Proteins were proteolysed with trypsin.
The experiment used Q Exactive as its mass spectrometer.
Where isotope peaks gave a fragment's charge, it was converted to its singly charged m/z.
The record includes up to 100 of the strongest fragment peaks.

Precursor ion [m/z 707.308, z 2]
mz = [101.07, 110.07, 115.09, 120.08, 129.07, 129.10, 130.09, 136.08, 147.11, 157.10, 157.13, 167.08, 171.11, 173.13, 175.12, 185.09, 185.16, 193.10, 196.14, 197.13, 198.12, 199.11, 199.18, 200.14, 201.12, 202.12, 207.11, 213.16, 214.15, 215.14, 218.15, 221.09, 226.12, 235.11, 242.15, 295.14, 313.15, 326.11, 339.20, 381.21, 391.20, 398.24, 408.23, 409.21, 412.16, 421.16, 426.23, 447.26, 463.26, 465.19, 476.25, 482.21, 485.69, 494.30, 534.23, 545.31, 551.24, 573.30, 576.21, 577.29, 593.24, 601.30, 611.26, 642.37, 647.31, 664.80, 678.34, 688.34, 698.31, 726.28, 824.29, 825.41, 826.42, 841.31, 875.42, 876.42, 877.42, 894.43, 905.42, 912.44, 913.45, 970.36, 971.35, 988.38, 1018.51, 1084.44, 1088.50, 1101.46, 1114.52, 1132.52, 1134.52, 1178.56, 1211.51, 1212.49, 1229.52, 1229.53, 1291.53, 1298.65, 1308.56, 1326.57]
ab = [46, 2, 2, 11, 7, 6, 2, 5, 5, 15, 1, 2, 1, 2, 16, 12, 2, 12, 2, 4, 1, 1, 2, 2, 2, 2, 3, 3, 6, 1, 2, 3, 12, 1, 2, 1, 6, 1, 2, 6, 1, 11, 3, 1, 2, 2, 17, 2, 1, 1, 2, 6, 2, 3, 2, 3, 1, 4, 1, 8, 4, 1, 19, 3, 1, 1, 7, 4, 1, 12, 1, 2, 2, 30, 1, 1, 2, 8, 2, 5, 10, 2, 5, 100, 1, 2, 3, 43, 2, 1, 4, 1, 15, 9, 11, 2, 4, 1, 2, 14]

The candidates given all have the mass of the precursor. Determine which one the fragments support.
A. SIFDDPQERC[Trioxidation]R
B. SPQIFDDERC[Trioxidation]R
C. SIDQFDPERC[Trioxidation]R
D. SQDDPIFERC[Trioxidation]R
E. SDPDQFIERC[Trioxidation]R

Best fit: B
The counts of b and y ions that match are 7 for A, 17 for B, 7 for C, 6 for D and 6 for E.

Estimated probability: 0.90
Peak assignments: 988.38 = y7 | 101.07 = imm Q | 1101.46 = y8 | 841.31 = y6 | 611.26 = y4 | 426.23 = b4 | 175.12 = y1 | 1211.51 = y9-H2O | 157.10 = a2 | 1326.57 = y10 | 726.28 = y5 | 185.09 = b2 | 226.12 = int PQ | 120.08 = imm F | 398.24 = a4 | 1229.52 = y9 | 1212.49 = y9-NH3 | 214.15 = int QI-CO | 482.21 = y3 | 313.15 = b3 | 971.35 = y7-NH3 | 573.30 = b5 | 593.24 = y4-H2O | 1088.50 = b9 | 408.23 = b4-H2O | 545.31 = a5 | 339.20 = int PQI | 970.36 = y7-H2O | 485.69 = y7-H2O++ | 242.15 = int QI | 421.16 = y6++ | 1084.44 = y8-NH3 | 167.08 = b2-H2O | 412.16 = y6-H2O++ | 1308.56 = y10-H2O | 295.14 = b3-H2O | 326.11 = y2 | 698.31 = p-H2O++ | 198.12 = int PQ-CO | 551.24 = y8++ | 465.19 = y3-NH3 | 409.21 = b4-NH3 | 601.30 = int PQIFD